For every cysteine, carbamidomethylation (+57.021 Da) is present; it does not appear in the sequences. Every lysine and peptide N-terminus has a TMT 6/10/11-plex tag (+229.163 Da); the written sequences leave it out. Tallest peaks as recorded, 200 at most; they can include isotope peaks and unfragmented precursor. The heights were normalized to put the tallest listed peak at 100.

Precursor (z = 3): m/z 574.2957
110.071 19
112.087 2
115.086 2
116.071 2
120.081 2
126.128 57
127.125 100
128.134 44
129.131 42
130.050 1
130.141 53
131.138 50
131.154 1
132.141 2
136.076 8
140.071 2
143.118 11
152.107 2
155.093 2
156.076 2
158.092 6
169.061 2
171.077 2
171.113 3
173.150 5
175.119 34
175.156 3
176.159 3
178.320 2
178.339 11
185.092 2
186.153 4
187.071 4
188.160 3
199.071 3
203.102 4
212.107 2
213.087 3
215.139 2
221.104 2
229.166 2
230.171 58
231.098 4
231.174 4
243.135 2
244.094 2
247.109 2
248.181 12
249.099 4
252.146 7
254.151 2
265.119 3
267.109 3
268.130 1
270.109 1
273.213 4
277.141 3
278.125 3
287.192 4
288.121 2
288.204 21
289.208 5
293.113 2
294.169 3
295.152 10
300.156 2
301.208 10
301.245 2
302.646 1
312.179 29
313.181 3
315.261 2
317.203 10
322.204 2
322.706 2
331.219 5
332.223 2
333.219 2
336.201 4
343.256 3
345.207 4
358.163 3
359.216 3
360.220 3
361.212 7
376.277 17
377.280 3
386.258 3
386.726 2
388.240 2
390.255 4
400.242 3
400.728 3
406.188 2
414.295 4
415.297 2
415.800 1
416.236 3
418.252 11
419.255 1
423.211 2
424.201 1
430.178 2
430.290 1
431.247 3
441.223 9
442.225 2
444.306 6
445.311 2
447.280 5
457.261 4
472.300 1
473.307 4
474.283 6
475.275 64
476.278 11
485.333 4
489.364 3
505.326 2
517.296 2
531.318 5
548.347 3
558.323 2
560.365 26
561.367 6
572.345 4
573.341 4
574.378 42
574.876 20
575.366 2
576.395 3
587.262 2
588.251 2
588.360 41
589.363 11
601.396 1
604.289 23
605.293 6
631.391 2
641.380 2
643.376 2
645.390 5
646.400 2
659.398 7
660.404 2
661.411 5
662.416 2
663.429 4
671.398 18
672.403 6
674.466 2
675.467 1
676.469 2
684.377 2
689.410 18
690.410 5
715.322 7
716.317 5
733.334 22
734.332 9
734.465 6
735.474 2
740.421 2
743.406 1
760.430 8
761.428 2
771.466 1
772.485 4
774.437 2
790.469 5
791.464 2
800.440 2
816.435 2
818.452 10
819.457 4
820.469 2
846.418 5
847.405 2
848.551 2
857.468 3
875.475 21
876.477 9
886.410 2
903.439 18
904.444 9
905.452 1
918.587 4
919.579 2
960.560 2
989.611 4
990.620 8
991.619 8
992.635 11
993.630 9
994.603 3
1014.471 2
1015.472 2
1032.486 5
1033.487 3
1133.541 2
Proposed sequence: STGLTEGLEYEHR
How sure: 99%
Competing matches: none
Elemental formula: C71[13C]4H118N19[15N]O26
Calculated mass: 1719.8631 Da
Source protein: Titin (TTN, Q8WZ42)
Location: 30920-30932
Identified fragments: 110.071: Imm-H, 112.087: Imm-R-NH3, 126.128: tag reporter, 127.125: tag reporter, 128.134: tag reporter, 129.131: tag reporter, 130.141: tag reporter, 131.138: tag reporter, 132.141: tag reporter+i, 136.076: Imm-Y, 143.118: int GL-CO, 158.092: y1-NH3, 169.061: int EG-H2O, 171.113: int GL, 175.119: y1, 187.071: int EG, 203.102: int TE-CO, 212.107: y3-H2O²⁺, 213.087: int TE-H2O, 215.139: int LT, 230.171: whole tag, 231.098: int TE, 231.174: whole tag+i, 243.135: int LE, 249.099: int EH-H2O, 265.119: int EY-CO, 267.109: int EH, 270.109: int TEG-H2O, 288.121: int TEG, 293.113: int EY, 294.169: y2-H2O, 295.152: y2-NH3, 300.156: int EGL, 302.646: y4²⁺, 312.179: y2, 313.181: y2+i, 317.203: b1, 358.163: y5-H2O²⁺, 390.255: a2, 400.242: b2-H2O, 418.252: b2, 419.255: b2+i, 423.211: y3-H2O, 424.201: y3-NH3, 430.178: int YEH, 441.223: y3, 442.225: y3+i, 447.280: a3, 457.261: b3-H2O, 475.275: b3, 476.278: b3+i, 560.365: a4, 561.367: a4+i, 587.262: y4-NH3, 588.360: b4, 589.363: b4+i, 604.289: y4, 605.293: y4+i, 661.411: a5, 662.416: a5+i, 671.398: b5-H2O, 672.403: b5-H2O+i, 689.410: b5, 690.410: b5+i, 715.322: y5-H2O, 733.334: y5, 734.332: y5+i, 800.440: b6-H2O, 818.452: b6, 819.457: b6+i, 846.418: y6, 857.468: b7-H2O, 875.475: b7, 876.477: b7+i, 886.410: y7-NH3, 903.439: y7, 904.444: y7+i, 905.452: y7+2i, 1014.471: y8-H2O, 1015.472: y8-H2O+i, 1032.486: y8, 1033.487: y8+i, 1133.541: y9
Another precursor seems to contribute: AIASSLK (2+, m/z 574.38): 376.277: y1, 414.295: b2, 485.333: b3, 489.364: y2, 576.395: y3, 659.398: b5, 663.429: y4, 734.465: y5, 772.485: b6

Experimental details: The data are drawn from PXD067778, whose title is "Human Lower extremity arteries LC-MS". Organism: Homo sapiens. The sample: material: lower extremity artery. The proteins were cleaved with trypsin. The instrument was TripleTOF 5600, and the fragmentation method was HCD.